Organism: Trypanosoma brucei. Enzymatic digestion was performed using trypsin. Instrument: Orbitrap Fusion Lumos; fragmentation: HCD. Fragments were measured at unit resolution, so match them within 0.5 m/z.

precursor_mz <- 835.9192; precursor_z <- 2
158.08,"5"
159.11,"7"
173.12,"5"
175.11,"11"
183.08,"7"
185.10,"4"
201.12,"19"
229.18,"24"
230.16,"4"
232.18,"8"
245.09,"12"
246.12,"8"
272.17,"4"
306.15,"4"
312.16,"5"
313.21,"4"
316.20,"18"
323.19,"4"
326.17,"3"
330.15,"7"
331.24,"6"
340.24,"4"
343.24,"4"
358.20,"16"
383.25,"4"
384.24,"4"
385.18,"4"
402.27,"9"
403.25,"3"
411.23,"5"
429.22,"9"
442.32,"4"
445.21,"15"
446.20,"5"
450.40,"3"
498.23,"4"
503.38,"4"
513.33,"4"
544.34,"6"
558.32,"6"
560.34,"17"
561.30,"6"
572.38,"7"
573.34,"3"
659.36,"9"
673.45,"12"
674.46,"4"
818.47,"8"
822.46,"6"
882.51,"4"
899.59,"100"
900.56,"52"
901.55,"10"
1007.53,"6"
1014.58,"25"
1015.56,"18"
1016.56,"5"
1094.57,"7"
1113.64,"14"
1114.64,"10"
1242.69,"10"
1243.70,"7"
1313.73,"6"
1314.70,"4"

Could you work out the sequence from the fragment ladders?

The precursor is at m/z 835.9192, its charge is 2+, and its neutral mass is 1669.824 Da.

y series, reading in from the C-terminus, initial value water plus a proton (19.018):
y1 175.11: +156.09 = R
y2 232.18: +57.07 = G
y3 331.24: +99.06 = V
y4 402.27: +71.03 = A
y6 572.38: +170.11 = possibly A + V, or G + L/I (order not shown)
y7 673.45: +101.07 = T
y9 899.59: +226.14 = possibly E + P, or L/I + L/I (order not shown)
y10 1014.58: +114.99 = D
y11 1113.64: +99.06 = V
y12 1242.69: +129.05 = E
y13 1313.73: +71.04 = A
Spacing between the final y ion and MH+: 357.10 = unidentified residues

b series from the N-terminal end, starting value H+ (1.007):
b2 229.18: +228.17 = possibly D + L/I, or E + V, or M + P, or N + N (order not shown)
b3 358.20: +129.02 = E
b4 429.22: +71.02 = A
b5 558.32: +129.10 = E

What the steps support is <228.17>EAEVD<226.14>T<170.11>AVGR; they leave the rest open.

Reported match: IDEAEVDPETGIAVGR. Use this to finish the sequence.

228.17 Da is ID, whose residues add up to 228.111.
226.14 Da is PE, whose residues add up to 226.095.
170.11 Da is GI, whose residues add up to 170.106.
Peptide mass: 1669.816 Da (calculated).

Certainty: 0.99
Fragment annotation: 158.08 is y1-NH3 | 175.11 is y1 | 201.12 is a2 | 229.18 is b2 | 232.18 is y2 | 330.15 is a3 | 331.24 is y3 | 340.24 is b3-H2O | 358.20 is b3 | 385.18 is y4-NH3 | 402.27 is y4 | 411.23 is b4-H2O | 429.22 is b4 | 450.40 is y9 2+ | 558.32 is b5 | 572.38 is y6 | 573.34 is y6 M+1 | 673.45 is y7 | 674.46 is y7 M+1 | 882.51 is y9-NH3 | 899.59 is y9 | 900.56 is y9 M+1 | 1014.58 is y10 | 1015.56 is y10 M+1 | 1113.64 is y11 | 1114.64 is y11 M+1 | 1242.69 is y12 | 1243.70 is y12 M+1 | 1313.73 is y13 | 1314.70 is y13 M+1